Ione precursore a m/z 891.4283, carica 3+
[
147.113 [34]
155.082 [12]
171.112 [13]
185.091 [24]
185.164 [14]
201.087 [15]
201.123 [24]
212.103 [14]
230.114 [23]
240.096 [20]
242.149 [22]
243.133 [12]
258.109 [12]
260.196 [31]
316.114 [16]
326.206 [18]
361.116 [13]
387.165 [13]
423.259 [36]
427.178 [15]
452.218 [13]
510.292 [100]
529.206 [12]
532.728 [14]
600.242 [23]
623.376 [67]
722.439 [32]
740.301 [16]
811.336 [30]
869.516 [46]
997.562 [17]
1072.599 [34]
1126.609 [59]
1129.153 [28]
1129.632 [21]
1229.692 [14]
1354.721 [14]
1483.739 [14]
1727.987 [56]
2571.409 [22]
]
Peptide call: QTPAAC[Carbamidomethyl]EASTTAEDIEQFVLSYLK - 99%
Modified residues: carbamidomethylation on C6 | Formula: C116H182N28O42S | Matched intensity: 68% | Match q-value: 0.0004 | Source protein: TELO2-interacting protein 1 homolog (Tti1, A0A8C2M9W0) | Position in protein: 790-813 | Species: Cricetulus griseus | Observed mass: 2671.263 Da | Residues the ladder does not order: Q1-T2, P3-A12, D14-I15
Identified fragments: {"147.113": "y1", "260.196": "y2", "423.259": "y3", "510.292": "y4", "623.376": "y5", "722.439": "y6", "869.516": "y7", "997.562": "y8", "1126.609": "y9", "1354.721": "y11", "1483.739": "y12", "230.114": "b2", "212.103": "b2-18", "452.218": "b5-17", "740.301": "b7-18", "811.336": "b8-18", "201.087": "int EA", "201.123": "int LS", "240.096": "int EQ-18", "243.133": "int IE", "258.109": "int EQ", "316.114": "int AED", "361.116": "int AC[Carbamidomethyl]E", "529.206": "int PAAC[Carbamidomethyl]E", "600.242": "int PAAC[Carbamidomethyl]EA"}

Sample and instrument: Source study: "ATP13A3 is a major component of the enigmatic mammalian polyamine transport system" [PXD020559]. The sample was prepared from Cricetulus griseus. Recorded for this sample: strain: CHO cells; material: cells; extract: membrane fraction. Proteolytic enzyme: trypsin. The spectra were recorded on Q Exactive HF. Processing: isotope clusters collapsed and converted to charge 1; other peaks left as measured.